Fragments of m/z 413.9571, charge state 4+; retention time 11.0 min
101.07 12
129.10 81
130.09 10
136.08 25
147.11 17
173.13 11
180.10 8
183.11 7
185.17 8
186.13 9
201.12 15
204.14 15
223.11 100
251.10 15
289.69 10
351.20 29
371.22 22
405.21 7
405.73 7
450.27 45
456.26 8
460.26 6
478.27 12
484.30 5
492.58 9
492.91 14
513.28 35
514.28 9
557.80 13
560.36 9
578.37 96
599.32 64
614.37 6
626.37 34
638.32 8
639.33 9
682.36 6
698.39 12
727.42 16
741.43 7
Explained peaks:
y1 +K: 147.11
y5: 638.32
y9^2: 557.80
y10^2 +Y: 639.33
y1-H2O: 129.10
y1-NH3: 130.09
y2-NH3: 201.12
imm. Q: 101.07
imm. Y: 136.08
Putative peptide: LM[+15.9949]DYGKYKYEQAK - 90%
Elemental formula: C75H113N17O23S
Mass error: +4.7 ppm
Source protein: Translation initiation factor IF-3 (infC, A0A8S0XAJ7)
Location: 44-56
Taxon: Acididesulfobacillus acetoxydans
Precursor neutral mass: 1651.799 Da
Further peaks fit a co-eluting peptide: SYKVFGK/2 at m/z 414.74, with y2 204.14, b2 251.10, y3 351.20, y4 450.27, b4 478.27, y5 578.37, b6 682.36, y6 741.43

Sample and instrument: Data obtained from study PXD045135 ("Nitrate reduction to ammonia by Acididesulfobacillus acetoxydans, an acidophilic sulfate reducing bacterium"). Sample organism: Acididesulfobacillus acetoxydans. Recorded for this sample: strain: DSM 29876; material: cells; medium: anoxic basal medium with glycerol and yeast extract; time: mid-exponential phase; treatment: sulfate as electron acceptor (20 mM sulfate). Proteins were cut into peptides with trypsin. Acquisition details: instrument Orbitrap Exploris 480, fragmentation HCD.